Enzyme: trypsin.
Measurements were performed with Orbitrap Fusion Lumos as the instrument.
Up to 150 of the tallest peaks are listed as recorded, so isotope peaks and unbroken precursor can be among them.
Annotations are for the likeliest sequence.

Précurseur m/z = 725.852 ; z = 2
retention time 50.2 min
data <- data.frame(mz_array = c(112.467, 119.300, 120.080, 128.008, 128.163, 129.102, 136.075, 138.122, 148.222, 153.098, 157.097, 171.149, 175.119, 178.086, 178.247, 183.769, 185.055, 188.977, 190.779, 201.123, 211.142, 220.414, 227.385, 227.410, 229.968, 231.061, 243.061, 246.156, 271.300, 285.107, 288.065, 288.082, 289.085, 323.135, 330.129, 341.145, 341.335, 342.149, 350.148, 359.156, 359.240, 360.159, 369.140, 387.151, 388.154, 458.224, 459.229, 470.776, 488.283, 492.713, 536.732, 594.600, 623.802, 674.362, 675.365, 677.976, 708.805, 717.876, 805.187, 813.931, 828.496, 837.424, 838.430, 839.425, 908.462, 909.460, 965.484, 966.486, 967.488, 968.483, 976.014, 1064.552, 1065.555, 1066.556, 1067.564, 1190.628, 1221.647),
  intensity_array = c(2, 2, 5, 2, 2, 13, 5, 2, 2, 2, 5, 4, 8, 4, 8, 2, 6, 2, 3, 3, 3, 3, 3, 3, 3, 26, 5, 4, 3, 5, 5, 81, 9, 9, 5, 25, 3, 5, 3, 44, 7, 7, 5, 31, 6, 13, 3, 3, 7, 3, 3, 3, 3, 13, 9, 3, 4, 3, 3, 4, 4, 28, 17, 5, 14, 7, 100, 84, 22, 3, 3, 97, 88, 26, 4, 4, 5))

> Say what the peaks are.
129.102 internal GV-CO, 136.075 immonium Y, 157.097 internal GV, 175.119 y1, 231.061 b2, 246.156 y2, 288.082 b3, 289.085 b3 13C, 350.148 internal YW, 359.156 a4, 359.240 y3, 360.159 a4 13C, 369.140 b4-H2O, 387.151 b4, 388.154 b4 13C, 488.283 y4, 674.362 y5, 675.365 y5 13C, 837.424 y6, 838.430 y6 13C, 839.425 y6 13C2, 908.462 y7, 909.460 y7 13C, 965.484 y8, 966.486 y8 13C, 967.488 y8 13C2, 968.483 y8 13C3, 1064.552 y9, 1065.555 y9 13C, 1066.556 y9 13C2, 1067.564 y9 13C3

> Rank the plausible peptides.
  N[+0.9840]DGVVGAYWEIAR: very strong